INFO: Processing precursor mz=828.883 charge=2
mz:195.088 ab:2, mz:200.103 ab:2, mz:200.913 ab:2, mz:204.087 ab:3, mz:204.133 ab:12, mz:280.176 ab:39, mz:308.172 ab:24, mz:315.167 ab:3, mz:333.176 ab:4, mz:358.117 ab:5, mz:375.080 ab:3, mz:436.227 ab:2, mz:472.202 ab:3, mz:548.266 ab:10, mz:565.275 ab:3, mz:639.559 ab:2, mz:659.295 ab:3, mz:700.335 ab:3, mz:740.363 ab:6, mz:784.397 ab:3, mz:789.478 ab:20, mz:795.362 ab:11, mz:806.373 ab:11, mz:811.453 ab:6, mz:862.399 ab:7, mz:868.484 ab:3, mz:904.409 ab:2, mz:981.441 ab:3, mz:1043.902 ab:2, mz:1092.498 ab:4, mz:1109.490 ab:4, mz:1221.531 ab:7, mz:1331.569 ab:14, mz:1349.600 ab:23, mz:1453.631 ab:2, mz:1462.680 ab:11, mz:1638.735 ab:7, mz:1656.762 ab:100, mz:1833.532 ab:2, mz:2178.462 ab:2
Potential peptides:
1. H[Carbamidomethyl]IQETEWQSQEGK 70%
2. [Carbamidomethyl]-HIQETEWQSQEGK 20%
Localization is not certain.
Source protein: SPARC-like protein 1 (SPARCL1, Q14515) | Location: 287-299 | Protein's organism: Homo sapiens | Precursor neutral mass: 1655.751 Da
Peak labels, assuming the first: 204.133 = y2 | 280.176 = a2 | 308.172 = b2 | 315.167 = y3-H2O | 333.176 = y3 | 436.227 = b3 | 548.266 = y5 | 565.275 = b4 | 659.295 = y6-NH3 | 795.362 = b6 | 862.399 = y7 | 981.441 = b7 | 1092.498 = y9 | 1109.490 = b8 | 1221.531 = y10 | 1331.569 = y11-H2O | 1349.600 = y11 | 1453.631 = b11 | 1462.680 = y12 | 1656.762 = prec

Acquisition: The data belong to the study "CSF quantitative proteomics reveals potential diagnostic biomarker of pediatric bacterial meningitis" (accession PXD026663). The material is from Homo sapiens. CSF 50 ul, RapigestSF denaturation, DTT reduction, IAM alkylation, overnight trypsin digestion, desalting; nanoLC (EASY-nLC 1000) Q Exactive Plus, 120 min gradient, DDA HCD. Experimental condition: material: cerebrospinal fluid. Protease for the digest: trypsin. These are deconvoluted peaks, so an ion of higher charge, the precursor included, can appear at its 1+ m/z.